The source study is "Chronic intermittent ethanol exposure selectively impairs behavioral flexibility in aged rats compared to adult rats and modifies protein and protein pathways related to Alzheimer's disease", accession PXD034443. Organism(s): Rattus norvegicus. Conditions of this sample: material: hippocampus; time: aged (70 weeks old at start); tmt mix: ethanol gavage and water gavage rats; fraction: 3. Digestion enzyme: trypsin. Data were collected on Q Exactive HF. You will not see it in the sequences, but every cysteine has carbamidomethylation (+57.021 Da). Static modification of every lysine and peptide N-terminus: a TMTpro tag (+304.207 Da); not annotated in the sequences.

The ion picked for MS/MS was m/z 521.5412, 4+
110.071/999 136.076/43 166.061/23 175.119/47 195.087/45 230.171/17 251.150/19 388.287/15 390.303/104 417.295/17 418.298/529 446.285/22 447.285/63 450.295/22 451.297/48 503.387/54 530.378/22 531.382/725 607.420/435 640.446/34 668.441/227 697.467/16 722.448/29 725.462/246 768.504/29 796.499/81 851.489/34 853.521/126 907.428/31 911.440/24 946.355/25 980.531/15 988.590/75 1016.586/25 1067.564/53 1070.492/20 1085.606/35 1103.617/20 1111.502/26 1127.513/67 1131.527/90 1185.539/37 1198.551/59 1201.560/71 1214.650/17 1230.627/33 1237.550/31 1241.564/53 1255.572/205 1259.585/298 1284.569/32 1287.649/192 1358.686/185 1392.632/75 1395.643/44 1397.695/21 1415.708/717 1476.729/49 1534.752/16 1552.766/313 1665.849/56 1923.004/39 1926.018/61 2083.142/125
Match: IIHGAGYSEEDKR
Confidence: 0.99
Lower-ranked matches: none
Mods: only the fixed ones; Error: +0.1 ppm; Backbone bonds with an ion: 12 of 12; Stretches of unproven order: none
Annotation: 175.119 [y1], 607.420 [y2], 722.448 [y3], 851.489 [y4], 980.531 [y5], 1067.564 [y6], 1230.627 [y7], 1287.649 [y8], 1358.686 [y9], 1415.708 [y10], 1552.766 [y11], 1665.849 [y12], 418.298 [b1], 531.382 [b2], 668.441 [b3], 725.462 [b4], 796.499 [b5], 853.521 [b6], 1016.586 [b7], 1103.617 [b8], 1476.729 [b11], 1397.695 [y10-H2O], 1534.752 [y11-H2O], 1085.606 [b8-H2O], 1214.650 [b9-H2O], 390.303 [a1], 503.387 [a2], 640.446 [a3], 697.467 [a4], 768.504 [a5], 988.590 [a7], 2083.142 [p], 195.087 [HG internal], 251.150 [IH internal], 110.071 [imm(H)], 136.076 [imm(Y)]